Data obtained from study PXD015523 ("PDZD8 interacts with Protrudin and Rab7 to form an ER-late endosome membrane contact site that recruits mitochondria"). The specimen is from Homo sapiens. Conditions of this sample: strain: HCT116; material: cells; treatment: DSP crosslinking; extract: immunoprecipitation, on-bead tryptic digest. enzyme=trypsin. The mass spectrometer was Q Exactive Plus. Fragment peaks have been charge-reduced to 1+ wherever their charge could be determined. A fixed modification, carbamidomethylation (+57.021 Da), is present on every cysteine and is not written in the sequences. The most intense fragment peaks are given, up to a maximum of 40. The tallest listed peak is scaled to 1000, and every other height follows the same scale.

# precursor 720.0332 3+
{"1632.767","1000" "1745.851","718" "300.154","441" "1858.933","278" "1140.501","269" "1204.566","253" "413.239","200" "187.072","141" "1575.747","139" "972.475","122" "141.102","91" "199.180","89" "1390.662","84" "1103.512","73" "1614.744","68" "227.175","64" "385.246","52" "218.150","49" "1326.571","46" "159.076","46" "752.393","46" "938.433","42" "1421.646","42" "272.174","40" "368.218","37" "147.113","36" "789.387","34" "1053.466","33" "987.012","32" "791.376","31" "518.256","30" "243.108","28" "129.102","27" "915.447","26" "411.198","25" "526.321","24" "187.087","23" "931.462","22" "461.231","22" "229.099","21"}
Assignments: y1-H2O at 129.102, y1 at 147.113, a2 at 159.076, b2 at 187.072, int(IL-CO) at 199.180, y2 at 218.150, int(IL) at 227.175, int(GGQ) at 243.108, b3 at 300.154, a4 at 385.246, b4 at 413.239, y4 at 461.231, b5 at 526.321, y6 at 752.393, y7 at 915.447, y8 at 972.475, y9 at 1103.512, y10 at 1204.566, y12 at 1390.662, y14 at 1575.747, y15-H2O at 1614.744, y15 at 1632.767, y16 at 1745.851, y17 at 1858.933
Sequence: GEILIGGQSVTMGYYKNEAK (0.99)
Modifications: none
Formula: C95H152N24O31S
Theoretical neutral mass: 2157.0776 Da
Error: +0.1 ppm
Intensity explained: 83%
Bonds covered: 14 of 19
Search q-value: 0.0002
Protein's organism: Homo sapiens
Neutral mass: 2157.078 Da
Residues the ladder does not order: G1-E2, G7-Q8, S9-V10, Y15-K16, N17-E18